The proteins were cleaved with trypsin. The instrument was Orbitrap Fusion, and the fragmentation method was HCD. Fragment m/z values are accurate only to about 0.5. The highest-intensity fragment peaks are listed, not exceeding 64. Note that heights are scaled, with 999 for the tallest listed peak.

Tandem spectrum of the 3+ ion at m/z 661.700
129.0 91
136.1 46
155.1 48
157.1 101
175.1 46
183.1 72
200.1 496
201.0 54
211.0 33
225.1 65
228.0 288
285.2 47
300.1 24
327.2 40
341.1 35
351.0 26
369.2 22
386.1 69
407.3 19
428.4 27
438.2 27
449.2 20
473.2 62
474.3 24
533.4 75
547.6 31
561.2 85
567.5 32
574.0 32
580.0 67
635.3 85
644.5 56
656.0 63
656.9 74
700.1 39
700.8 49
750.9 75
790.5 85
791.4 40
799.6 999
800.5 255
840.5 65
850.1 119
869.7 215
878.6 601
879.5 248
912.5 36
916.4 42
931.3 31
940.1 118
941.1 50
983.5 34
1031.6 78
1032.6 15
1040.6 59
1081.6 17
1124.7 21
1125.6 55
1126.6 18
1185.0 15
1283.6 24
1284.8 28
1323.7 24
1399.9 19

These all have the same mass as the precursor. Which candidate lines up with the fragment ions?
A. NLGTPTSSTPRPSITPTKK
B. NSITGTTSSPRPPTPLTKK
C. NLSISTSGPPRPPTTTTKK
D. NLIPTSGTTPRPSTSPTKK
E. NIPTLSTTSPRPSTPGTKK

A, which is NLGTPTSSTPRPSITPTKK. A count of matched b and y ions gives 13 for A, 3 for B, 4 for C, 5 for D and 2 for E.

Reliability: secure, 99%
Labelled peaks:
* 473.2 = y4
* 1124.7 = y10
* 656.9 = y12²⁺
* 1399.9 = y13
* 750.9 = y14²⁺
* 799.6 = y15²⁺
* 850.1 = y16²⁺
* 878.6 = y17²⁺
* 228.0 = b2
* 285.2 = b3
* 386.1 = b4
* 129.0 = y1-H2O
* 790.5 = y15-H2O²⁺
* 869.7 = y17-H2O²⁺
* 211.0 = b2-NH3
* 369.2 = b4-NH3
* 200.1 = a2
* 474.3 = y4 isotope